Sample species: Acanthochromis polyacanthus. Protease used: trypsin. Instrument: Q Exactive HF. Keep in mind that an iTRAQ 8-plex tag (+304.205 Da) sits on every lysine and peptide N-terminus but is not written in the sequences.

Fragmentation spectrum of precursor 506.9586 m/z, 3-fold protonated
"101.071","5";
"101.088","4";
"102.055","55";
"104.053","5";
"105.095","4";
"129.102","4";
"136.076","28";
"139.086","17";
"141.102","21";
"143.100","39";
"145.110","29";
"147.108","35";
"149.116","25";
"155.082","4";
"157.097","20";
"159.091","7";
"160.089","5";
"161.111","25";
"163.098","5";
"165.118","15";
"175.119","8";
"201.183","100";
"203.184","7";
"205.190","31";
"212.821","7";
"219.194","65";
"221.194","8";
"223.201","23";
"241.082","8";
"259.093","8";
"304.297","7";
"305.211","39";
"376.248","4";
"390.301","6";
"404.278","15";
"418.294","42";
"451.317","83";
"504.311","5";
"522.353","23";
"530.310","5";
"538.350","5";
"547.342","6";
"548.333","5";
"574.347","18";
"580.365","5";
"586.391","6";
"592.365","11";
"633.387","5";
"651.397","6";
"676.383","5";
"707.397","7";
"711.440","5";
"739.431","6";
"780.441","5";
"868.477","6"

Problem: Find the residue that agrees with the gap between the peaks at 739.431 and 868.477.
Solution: They sit 129.046 apart, and that matches glutamate (E) (residue mass 129.043).

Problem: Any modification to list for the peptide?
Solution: No modifications to list.

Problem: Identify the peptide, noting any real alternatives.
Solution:
  ISSFEEAK, high

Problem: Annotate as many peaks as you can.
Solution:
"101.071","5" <unknown>;
"101.088","4" <unknown>;
"102.055","55" <imm. E>;
"104.053","5" <unknown>;
"105.095","4" <unknown>;
"129.102","4" <unknown>;
"136.076","28" <unknown>;
"139.086","17" <unknown>;
"141.102","21" <unknown>;
"143.100","39" <unknown>;
"145.110","29" <unknown>;
"147.108","35" <unknown>;
"149.116","25" <unknown>;
"155.082","4" <unknown>;
"157.097","20" <unknown>;
"159.091","7" <unknown>;
"160.089","5" <unknown>;
"161.111","25" <unknown>;
"163.098","5" <unknown>;
"165.118","15" <unknown>;
"175.119","8" <unknown>;
"201.183","100" <unknown>;
"203.184","7" <unknown>;
"205.190","31" <unknown>;
"212.821","7" <unknown>;
"219.194","65" <unknown>;
"221.194","8" <unknown>;
"223.201","23" <unknown>;
"241.082","8" <unknown>;
"259.093","8" <unknown>;
"304.297","7" <unknown>;
"305.211","39" <whole tag>;
"376.248","4" <unknown>;
"390.301","6" <a1>;
"404.278","15" <unknown>;
"418.294","42" <b1>;
"451.317","83" <y1>;
"504.311","5" <unknown>;
"522.353","23" <y2>;
"530.310","5" <unknown>;
"538.350","5" <unknown>;
"547.342","6" <unknown>;
"548.333","5" <unknown>;
"574.347","18" <b3-H2O>;
"580.365","5" <unknown>;
"586.391","6" <unknown>;
"592.365","11" <b3>;
"633.387","5" <y3-H2O>;
"651.397","6" <y3>;
"676.383","5" <unknown>;
"707.397","7" <unknown>;
"711.440","5" <unknown>;
"739.431","6" <b4>;
"780.441","5" <y4>;
"868.477","6" <b5>

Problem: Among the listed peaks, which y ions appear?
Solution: y1, y2, y3 and y4.

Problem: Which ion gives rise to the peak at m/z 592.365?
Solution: m/z 592.365 corresponds to b3, i.e. the first 3 residues (ISS), charge 1+.